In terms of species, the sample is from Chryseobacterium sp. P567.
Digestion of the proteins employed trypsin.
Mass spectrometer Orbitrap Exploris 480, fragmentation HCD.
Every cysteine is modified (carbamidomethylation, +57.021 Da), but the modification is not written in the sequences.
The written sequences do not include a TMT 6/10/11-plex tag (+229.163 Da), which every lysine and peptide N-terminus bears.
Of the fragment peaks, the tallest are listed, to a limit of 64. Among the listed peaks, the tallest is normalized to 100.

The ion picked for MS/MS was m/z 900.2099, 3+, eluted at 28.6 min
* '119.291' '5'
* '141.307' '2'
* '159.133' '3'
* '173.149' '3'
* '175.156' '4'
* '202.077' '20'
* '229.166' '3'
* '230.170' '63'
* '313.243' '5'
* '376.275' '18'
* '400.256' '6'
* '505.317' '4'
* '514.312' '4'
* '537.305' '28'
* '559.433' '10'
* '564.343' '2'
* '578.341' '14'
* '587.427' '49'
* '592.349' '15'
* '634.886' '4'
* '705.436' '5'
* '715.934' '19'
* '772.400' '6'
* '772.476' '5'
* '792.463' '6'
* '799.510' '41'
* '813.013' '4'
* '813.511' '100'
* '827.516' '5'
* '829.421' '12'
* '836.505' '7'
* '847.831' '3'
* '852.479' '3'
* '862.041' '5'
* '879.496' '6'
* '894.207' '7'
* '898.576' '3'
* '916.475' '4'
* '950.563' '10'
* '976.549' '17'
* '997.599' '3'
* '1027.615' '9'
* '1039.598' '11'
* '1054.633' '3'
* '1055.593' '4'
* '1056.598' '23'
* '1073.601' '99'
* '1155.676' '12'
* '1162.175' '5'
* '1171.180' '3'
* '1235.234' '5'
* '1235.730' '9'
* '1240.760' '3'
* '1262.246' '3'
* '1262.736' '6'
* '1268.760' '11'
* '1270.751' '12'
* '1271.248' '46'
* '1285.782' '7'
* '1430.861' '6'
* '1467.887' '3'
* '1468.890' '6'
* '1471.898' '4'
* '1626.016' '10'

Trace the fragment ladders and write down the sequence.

Precursor neutral mass is 2697.608 Da (m/z 900.2099, charge state 3+).

y ladder (C-terminus first), start = water + proton (19.018):
y1 376.275: +357.257 = K(+229.16)
y2 505.317: +129.042 = E
y3 592.349: +87.032 = S
y4 705.436: +113.087 = L/I
y5 792.463: +87.027 = S
y6 879.496: +87.033 = S
y7 976.549: +97.053 = P
y8 1073.601: +97.052 = P
y9 1430.861: +357.260 = K(+229.16)
Going from the last y ion to the whole peptide (MH+): 1267.75 = an open gap

b-ion series, N-terminus onward, starting at 1.007 (a proton):
b1 587.427: +586.420 = K(+229.16) with the terminal +229.16
b3 799.510: +212.083 = possibly D + P
b4 898.576: +99.066 = V
b5 1027.615: +129.039 = E
b6 1155.676: +128.061 = Q
b7 1268.760: +113.084 = L/I
b8 1626.016: +357.256 = K(+229.16)

Putting the steps together: K[212.083]VEQLKPPSSLSEK. This is not a full sequence. L = Leu or Ile.

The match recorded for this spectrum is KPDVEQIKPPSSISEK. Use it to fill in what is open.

- PD: calculated 212.080, observed 212.083
The whole peptide comes to 2697.609 Da, against 2697.608 measured.

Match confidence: very strong, 99%
Annotated peaks: 376.28: y1; 505.32: y2; 592.35: y3; 705.44: y4; 792.46: y5; 879.50: y6; 976.55: y7; 1073.60: y8; 537.31: y8 2+; 1430.86: y9; 715.93: y9 2+; 772.48: y10 2+; 836.51: y11 2+; 950.56: y13 2+; 1056.60: y15 2+; 587.43: b1; 799.51: b3; 400.26: b3 2+; 898.58: b4; 1027.62: b5; 514.31: b5 2+; 1155.68: b6; 578.34: b6 2+; 1268.76: b7; 634.89: b7 2+; 1626.02: b8; 813.51: b8 2+; 862.04: b9 2+; 997.60: b12 2+; 1162.18: b15 2+; 1055.59: y8-H2O; 559.43: a1; 1240.76: a7; 894.21: p-H2O 3+; 230.17: cleaved tag